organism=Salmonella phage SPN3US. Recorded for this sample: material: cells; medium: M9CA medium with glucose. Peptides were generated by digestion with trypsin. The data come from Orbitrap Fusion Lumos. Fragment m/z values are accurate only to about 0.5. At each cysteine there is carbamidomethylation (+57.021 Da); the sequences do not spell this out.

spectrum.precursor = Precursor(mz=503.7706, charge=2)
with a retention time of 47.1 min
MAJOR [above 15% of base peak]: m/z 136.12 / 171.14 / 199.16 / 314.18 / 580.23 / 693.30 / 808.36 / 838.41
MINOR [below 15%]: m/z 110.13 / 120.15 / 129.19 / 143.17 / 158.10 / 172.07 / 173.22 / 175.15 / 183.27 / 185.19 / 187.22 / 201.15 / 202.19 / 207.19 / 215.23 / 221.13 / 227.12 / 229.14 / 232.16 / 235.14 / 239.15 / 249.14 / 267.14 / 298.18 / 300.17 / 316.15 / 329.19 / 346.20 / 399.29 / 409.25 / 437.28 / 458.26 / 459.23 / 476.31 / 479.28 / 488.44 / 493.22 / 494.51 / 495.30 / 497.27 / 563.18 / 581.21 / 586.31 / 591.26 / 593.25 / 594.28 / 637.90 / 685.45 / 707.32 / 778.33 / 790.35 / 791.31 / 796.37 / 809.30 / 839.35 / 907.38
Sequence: VVDISFNGR
How sure: secure
Mods: none
Elemental formula: C44H71N13O14
Precursor error: +2.3 ppm
Share of listed intensity explained: 65%
Bonds covered: 8 of 8
Source protein: Uncharacterized protein (SPN3US_0181, G5DES4)
Neutral mass: 1005.527 Da
Annotation: 120.15 = immonium F | 158.10 = y1-NH3 | 171.14 = a2 | 175.15 = y1 | 199.16 = b2 | 232.16 = y2 | 314.18 = b3 | 329.19 = y3-NH3 | 346.20 = y3 | 409.25 = b4-H2O | 493.22 = y4 | 580.23 = y5 | 581.21 = y5 isotope | 693.30 = y6 | 790.35 = y7-H2O | 808.36 = y7 | 809.30 = y7 isotope | 907.38 = y8